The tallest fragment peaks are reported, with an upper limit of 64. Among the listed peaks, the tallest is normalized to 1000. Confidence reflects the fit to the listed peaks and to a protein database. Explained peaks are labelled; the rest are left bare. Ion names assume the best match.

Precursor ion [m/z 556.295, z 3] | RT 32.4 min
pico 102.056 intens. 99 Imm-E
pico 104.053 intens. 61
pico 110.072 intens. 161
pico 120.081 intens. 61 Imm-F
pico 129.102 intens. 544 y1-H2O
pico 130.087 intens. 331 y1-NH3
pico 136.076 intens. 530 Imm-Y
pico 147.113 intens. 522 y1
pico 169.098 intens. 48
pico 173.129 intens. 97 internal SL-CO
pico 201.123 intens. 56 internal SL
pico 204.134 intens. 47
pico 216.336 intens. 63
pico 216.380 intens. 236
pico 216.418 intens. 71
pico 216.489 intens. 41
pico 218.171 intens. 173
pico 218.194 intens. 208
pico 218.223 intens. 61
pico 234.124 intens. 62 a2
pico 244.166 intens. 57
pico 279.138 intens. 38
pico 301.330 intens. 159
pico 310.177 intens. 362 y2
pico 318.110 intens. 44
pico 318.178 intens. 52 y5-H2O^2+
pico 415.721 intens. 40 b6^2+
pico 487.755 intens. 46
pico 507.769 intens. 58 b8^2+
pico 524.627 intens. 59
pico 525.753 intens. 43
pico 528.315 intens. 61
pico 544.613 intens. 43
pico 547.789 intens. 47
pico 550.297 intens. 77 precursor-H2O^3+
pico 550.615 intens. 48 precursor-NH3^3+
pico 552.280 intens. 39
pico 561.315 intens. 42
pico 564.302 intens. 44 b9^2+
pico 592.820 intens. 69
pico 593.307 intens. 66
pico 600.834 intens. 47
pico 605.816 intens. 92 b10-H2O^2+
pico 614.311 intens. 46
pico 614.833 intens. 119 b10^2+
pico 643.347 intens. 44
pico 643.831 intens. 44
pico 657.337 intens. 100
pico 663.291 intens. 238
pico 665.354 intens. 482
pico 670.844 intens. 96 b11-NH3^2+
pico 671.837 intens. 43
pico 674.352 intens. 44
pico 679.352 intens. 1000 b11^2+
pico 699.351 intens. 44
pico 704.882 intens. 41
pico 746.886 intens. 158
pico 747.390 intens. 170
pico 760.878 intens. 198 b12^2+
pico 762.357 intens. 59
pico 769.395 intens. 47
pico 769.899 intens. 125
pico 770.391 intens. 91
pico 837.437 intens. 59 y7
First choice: NFRQQRPSLTEYK
Posterior probability: 99%
Alternatives: none found
PTMs: none; Molecular formula: C73H115N23O22; Explained intensity: 54%; Bonds covered: 6 of 12; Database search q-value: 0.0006; From protein: IQ calmodulin-binding motif-containing protein 1 (Iqcb1, Q8BP00); Observed mass: 1665.863 Da; Order not fixed by the main ion series: N1-R6, P7-S8

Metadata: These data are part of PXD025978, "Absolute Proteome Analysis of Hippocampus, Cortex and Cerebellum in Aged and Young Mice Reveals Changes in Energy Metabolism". Sample species: Mus musculus. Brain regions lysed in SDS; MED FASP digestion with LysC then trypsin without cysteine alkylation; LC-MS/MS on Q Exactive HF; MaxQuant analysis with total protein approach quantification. Recorded for this sample: strain: C57BL/10J; extract: SDS lysate, MED FASP LysC and trypsin digest. Proteolysis was carried out with trypsin. For these measurements the instrument was Q Exactive HF and fragmentation was done by HCD.